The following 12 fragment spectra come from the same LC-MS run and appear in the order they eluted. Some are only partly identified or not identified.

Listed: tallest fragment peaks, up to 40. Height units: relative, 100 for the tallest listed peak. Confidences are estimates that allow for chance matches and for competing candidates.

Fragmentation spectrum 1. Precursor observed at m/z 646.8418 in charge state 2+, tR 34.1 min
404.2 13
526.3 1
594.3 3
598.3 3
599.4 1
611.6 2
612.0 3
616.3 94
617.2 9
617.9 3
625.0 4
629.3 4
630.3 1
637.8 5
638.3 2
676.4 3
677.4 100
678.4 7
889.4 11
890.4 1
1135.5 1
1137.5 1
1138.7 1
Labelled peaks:
| m/z | ion |
|---|---|
| 404.2 | y4 |
| 616.3 | y6 |
| 677.4 | b4 |
| 889.4 | b6 |
| 598.3 | y6-H2O |
| 637.8 | precursor-H2O++ |
| 617.2 | y6 isotope |
| 678.4 | b4 isotope |
| 890.4 | b6 isotope |
Interpretation: [+304.2071]-GTVDPDGTAR, 60%

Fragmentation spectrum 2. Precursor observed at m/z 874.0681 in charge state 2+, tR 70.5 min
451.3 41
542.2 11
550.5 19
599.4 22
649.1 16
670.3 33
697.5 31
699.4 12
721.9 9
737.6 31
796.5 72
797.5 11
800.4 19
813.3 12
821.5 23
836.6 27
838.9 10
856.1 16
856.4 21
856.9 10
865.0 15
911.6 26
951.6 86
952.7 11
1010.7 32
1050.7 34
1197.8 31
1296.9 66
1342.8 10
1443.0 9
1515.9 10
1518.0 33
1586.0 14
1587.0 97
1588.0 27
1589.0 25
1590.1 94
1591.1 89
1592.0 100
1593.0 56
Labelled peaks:
| m/z | ion |
|---|---|
| 451.3 | y1 |
| 550.5 | y2 |
| 697.5 | y3 |
| 796.5 | y4 |
| 911.6 | y5 |
| 1010.7 | y6 |
| 737.6 | b1 |
| 836.6 | b2 |
| 951.6 | b3 |
| 1050.7 | b4 |
| 1197.8 | b5 |
| 599.4 | b5++ |
| 1296.9 | b6 |
| 649.1 | b6++ |
| 865.0 | precursor-H2O++ |
| 797.5 | y4 isotope |
| 952.7 | b3 isotope |
Interpretation: [+304.2071]-K[+304.2071]VDVFVK[+304.2071], 99%

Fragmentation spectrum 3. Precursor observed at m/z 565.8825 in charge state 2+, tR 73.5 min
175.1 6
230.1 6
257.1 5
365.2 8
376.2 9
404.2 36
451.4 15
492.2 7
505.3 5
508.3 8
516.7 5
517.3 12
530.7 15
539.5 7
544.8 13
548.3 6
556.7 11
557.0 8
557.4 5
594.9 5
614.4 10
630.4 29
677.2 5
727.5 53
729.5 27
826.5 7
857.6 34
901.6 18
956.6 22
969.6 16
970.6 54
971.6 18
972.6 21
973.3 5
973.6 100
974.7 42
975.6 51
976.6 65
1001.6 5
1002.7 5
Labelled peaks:
| m/z | ion |
|---|---|
| 175.1 | y1 |
| 614.4 | y5 |
| 727.5 | y6 |
| 404.2 | b1 |
| 517.3 | b2 |
| 630.4 | b3 |
| 729.5 | b4 |
| 857.6 | b5 |
| 956.6 | b6 |
| 257.1 | y2-NH3 |
| 376.2 | a1 |
| 556.7 | precursor-H2O++ |
Interpretation: [+304.2071]-VLLVQVR, 99%

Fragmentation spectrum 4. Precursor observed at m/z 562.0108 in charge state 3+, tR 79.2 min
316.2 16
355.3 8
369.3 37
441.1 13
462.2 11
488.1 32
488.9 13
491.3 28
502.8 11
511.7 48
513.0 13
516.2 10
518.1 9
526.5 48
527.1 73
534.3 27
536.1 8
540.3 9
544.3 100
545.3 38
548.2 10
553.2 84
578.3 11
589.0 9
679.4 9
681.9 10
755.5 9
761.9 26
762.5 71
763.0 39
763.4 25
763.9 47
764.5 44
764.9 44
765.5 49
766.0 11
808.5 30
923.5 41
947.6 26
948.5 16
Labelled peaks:
| m/z | ion |
|---|---|
| 947.6 | y8 |
| 369.3 | b1++ |
| 502.8 | b4++ |
| 589.0 | b6++ |
| 681.9 | b7++ |
| 755.5 | b8++ |
| 491.3 | y3-NH3 |
| 948.5 | y8 isotope |
Interpretation: [+304.2071]-K[+304.2071]PGLATWFR, 90%

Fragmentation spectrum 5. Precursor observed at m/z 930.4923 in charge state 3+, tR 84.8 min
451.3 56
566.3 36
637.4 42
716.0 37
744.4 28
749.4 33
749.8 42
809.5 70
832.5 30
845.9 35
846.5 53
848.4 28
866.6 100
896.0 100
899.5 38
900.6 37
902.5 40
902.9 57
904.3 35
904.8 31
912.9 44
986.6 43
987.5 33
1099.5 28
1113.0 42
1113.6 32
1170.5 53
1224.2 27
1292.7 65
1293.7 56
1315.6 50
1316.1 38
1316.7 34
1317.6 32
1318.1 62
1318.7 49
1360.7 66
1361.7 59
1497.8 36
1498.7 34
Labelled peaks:
| m/z | ion |
|---|---|
| 451.3 | y1 |
| 566.3 | y2 |
| 899.5 | y5 |
| 986.6 | y6 |
| 1099.5 | y7 |
| 1360.7 | y10 |
| 1497.8 | y11 |
| 749.8 | y11++ |
| 1292.7 | b11 |
| 744.4 | b13++ |
| 845.9 | b15++ |
| 902.9 | b16++ |
| 1113.0 | b20++ |
| 1170.5 | b21++ |
| 987.5 | y6 isotope |
| 1293.7 | b11 isotope |
| 1361.7 | y10 isotope |
| 1498.7 | y11 isotope |
Interpretation: [+304.2071]-TSDGSTVVAAVHGGFISFADDK[+304.2071], 90%

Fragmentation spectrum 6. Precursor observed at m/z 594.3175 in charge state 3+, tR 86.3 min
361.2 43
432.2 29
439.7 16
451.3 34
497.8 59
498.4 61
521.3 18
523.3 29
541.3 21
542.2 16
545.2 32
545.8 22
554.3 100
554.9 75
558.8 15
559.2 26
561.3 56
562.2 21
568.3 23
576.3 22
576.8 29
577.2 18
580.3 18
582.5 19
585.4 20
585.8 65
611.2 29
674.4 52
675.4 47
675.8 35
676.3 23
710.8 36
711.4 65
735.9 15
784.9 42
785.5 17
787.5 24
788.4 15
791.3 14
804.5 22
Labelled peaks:
| m/z | ion |
|---|---|
| 361.2 | y2 |
| 432.2 | y3 |
| 561.3 | y4 |
| 674.4 | y5 |
| 787.5 | y6 |
| 558.8 | y9++ |
| 497.8 | b7++ |
| 554.3 | b8++ |
| 675.8 | b10++ |
| 710.8 | b11++ or y12++ |
| 562.2 | y4 isotope |
| 788.4 | y6 isotope |
Interpretation: [+304.2071]-GTSDTEVLLEAWR, 90%

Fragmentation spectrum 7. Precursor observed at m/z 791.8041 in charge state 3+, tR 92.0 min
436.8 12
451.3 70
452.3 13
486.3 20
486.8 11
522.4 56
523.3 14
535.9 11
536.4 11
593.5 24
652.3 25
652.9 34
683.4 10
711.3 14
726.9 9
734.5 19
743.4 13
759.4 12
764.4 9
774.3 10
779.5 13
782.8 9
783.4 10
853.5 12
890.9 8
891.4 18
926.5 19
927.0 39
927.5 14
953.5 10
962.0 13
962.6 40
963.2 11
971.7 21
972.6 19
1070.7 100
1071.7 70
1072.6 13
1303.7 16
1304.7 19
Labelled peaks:
| m/z | ion |
|---|---|
| 451.3 | y1 |
| 522.4 | y2 |
| 593.5 | y3 |
| 779.5 | y5 |
| 1303.7 | y10 |
| 652.3 | y10++ |
| 759.4 | b5 |
| 971.7 | b7 |
| 1070.7 | b8 |
| 890.9 | b15++ |
| 927.0 | b16++ |
| 962.0 | b17++ |
| 452.3 | y1 isotope |
| 523.3 | y2 isotope |
| 1071.7 | b8 isotope |
Interpretation: [+304.2071]-VGLANLVVPADQLDAAAK[+304.2071], 90%

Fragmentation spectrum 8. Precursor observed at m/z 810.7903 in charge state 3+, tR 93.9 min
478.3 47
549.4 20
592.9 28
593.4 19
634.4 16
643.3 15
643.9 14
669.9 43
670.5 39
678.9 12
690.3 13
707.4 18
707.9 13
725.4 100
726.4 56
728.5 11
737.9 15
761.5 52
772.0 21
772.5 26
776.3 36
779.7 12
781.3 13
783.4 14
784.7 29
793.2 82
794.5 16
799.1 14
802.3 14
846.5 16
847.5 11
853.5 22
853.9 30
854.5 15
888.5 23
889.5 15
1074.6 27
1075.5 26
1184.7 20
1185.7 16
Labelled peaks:
| m/z | ion |
|---|---|
| 725.4 | y7 |
| 888.5 | y8 |
| 1074.6 | y10 |
| 793.2 | y16++ |
| 846.5 | b5 |
| 1184.7 | b9 |
| 643.3 | b10++ |
| 678.9 | b11++ |
| 772.0 | b13++ |
| 853.9 | b14++ |
| 634.4 | b10-H2O++ |
| 669.9 | b11-H2O++ |
| 726.4 | y7 isotope |
| 847.5 | b5 isotope |
| 889.5 | y8 isotope |
| 1185.7 | b9 isotope |
Interpretation: [+304.2071]-VLESLGPAITAGEYPPGSVLR, 90%

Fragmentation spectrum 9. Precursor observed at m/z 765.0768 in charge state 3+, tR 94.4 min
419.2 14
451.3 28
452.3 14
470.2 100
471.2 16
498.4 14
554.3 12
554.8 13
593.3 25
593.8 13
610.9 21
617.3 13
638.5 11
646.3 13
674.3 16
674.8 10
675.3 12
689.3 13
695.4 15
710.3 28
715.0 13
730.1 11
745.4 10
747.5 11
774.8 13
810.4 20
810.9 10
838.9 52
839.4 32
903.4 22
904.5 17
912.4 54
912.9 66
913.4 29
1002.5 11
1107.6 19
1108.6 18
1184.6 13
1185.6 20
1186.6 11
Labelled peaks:
| m/z | ion |
|---|---|
| 470.2 | y4 |
| 617.3 | y5 |
| 674.3 | y6 |
| 745.4 | y7 |
| 1002.5 | y10 |
| 593.8 | y12++ |
| 689.3 | b4 |
| 1107.6 | b8 |
| 646.3 | b10++ |
| 674.8 | b11++ |
| 710.3 | b12++ |
| 774.8 | b13++ |
| 810.4 | b14++ |
| 838.9 | b15++ |
| 912.9 | b16++ |
| 903.4 | b16-H2O++ |
| 471.2 | y4 isotope |
Interpretation: [+304.2071]-DLGVVGFDIAGAEAGFPPTR, 90%

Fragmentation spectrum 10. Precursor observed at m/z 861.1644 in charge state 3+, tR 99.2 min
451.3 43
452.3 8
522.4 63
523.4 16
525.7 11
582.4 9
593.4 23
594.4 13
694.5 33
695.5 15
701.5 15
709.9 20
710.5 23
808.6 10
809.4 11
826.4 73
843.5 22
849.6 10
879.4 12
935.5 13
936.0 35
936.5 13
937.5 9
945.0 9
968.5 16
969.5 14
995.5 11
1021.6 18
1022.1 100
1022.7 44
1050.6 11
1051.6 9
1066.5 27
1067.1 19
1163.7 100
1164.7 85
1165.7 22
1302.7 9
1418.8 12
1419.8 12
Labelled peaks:
| m/z | ion |
|---|---|
| 451.3 | y1 |
| 522.4 | y2 |
| 593.4 | y3 |
| 694.5 | y4 |
| 1418.8 | y12 |
| 709.9 | y12++ |
| 1050.6 | b7 |
| 1163.7 | b8 |
| 582.4 | b8++ |
| 809.4 | b13++ |
| 945.0 | b16++ |
| 995.5 | b17++ |
| 849.6 | y15-H2O++ |
| 1021.6 | b18-H2O++ |
| 452.3 | y1 isotope |
| 523.4 | y2 isotope |
| 695.5 | y4 isotope |
| 1051.6 | b7 isotope |
| 1164.7 | b8 isotope |
| 1419.8 | y12 isotope |
Interpretation: [+304.2071]-EIGFDALIPIGGEGTLTAAK[+304.2071], 90%

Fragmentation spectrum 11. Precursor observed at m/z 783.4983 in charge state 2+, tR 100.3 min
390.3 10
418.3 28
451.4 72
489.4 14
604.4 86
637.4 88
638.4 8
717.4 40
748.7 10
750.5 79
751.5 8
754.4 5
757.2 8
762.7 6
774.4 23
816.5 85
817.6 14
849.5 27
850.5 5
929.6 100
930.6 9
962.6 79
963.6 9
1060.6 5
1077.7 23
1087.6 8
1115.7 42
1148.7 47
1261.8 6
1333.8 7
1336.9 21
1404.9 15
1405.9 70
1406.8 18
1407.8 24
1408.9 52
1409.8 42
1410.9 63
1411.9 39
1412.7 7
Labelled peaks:
| m/z | ion |
|---|---|
| 451.4 | y1 |
| 637.4 | y2 |
| 750.5 | y3 |
| 849.5 | y4 |
| 962.6 | y5 |
| 1077.7 | y6 |
| 1148.7 | y7 |
| 418.3 | b1 |
| 489.4 | b2 |
| 604.4 | b3 |
| 717.4 | b4 |
| 816.5 | b5 |
| 929.6 | b6 |
| 1115.7 | b7 |
| 1060.6 | y6-NH3 |
| 390.3 | a1 |
| 774.4 | precursor-H2O++ |
| 638.4 | y2 isotope |
| 751.5 | y3 isotope |
| 817.6 | b5 isotope |
| 850.5 | y4 isotope |
| 930.6 | b6 isotope |
| 963.6 | y5 isotope |
Interpretation: [+304.2071]-LADLVLWK[+304.2071], 95%

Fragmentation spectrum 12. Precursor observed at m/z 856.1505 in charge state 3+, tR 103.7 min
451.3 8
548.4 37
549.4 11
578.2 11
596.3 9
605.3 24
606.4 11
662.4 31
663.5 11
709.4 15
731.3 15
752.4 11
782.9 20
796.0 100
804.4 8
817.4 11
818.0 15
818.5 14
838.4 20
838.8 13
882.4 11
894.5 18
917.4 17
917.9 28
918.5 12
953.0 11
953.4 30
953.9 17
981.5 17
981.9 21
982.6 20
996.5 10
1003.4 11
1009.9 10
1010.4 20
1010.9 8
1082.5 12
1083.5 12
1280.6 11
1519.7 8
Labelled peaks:
| m/z | ion |
|---|---|
| 451.3 | y1 |
| 548.4 | y2 |
| 605.3 | y3 |
| 662.4 | y4 |
| 804.4 | y6 |
| 709.4 | b4 |
| 817.4 | b14++ |
| 882.4 | b15++ |
| 917.9 | b16++ |
| 953.4 | b17++ |
| 981.9 | b18++ |
| 1010.4 | b19++ |
| 549.4 | y2 isotope |
| 606.4 | y3 isotope |
| 663.5 | y4 isotope |
Interpretation: [+304.2071]-LFGSVTPADVASAIEAAGGPK[+304.2071], 90%

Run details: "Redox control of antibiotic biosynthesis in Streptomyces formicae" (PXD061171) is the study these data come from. Biological source: Streptomyces formicae. The sample: material: whole-cell biomass; medium: SFM agar; time: 5 days growth. Enzyme used for proteolysis: trypsin. Precursors were fragmented using CID; instrument: Orbitrap Eclipse. MS2 resolution: low (0.5 m/z tolerance).